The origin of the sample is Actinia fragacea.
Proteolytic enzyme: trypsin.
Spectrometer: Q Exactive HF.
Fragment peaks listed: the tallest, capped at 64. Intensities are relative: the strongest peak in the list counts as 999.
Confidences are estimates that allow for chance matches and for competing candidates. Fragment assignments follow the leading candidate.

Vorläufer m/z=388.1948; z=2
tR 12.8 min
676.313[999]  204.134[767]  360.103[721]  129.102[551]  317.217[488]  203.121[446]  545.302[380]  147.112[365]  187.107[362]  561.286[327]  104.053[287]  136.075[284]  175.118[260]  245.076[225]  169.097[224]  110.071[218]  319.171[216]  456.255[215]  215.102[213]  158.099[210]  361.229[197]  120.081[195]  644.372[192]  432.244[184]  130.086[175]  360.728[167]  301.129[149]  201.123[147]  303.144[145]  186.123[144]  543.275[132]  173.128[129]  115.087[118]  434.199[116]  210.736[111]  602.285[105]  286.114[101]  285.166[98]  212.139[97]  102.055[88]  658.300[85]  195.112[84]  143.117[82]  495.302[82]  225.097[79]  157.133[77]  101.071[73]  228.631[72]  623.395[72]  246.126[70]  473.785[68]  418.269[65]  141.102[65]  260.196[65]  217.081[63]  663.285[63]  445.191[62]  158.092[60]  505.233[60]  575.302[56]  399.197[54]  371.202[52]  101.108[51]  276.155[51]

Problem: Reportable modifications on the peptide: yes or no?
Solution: Modifications to report: none.

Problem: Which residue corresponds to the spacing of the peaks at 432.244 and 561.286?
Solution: Peak-to-peak difference 129.042; matches glutamate (E), residue mass 129.043.

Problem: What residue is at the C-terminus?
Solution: Lysine (K).

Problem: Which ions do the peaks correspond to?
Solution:
y1 147.112
y2 204.134
y3 317.217
y4 432.244
y5 561.286
y6 676.313
b2 215.102
y1-H2O 129.102
y1-NH3 130.086
y2-H2O 186.123
y5-H2O 543.275
y6-H2O 658.300
a2 187.107
int(DED) 360.103
imm K 101.108
imm E 102.055

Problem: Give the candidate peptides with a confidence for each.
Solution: VDEDIGK
Confidence: 99%
Probable second peptide in the scan: RQPIKPPQPADGSR/4 at m/z 387.47, with y1 175.118, b2 285.166, y3 319.171, y4 434.199, b4 495.302, y5 505.233, y6 602.285, b5 623.395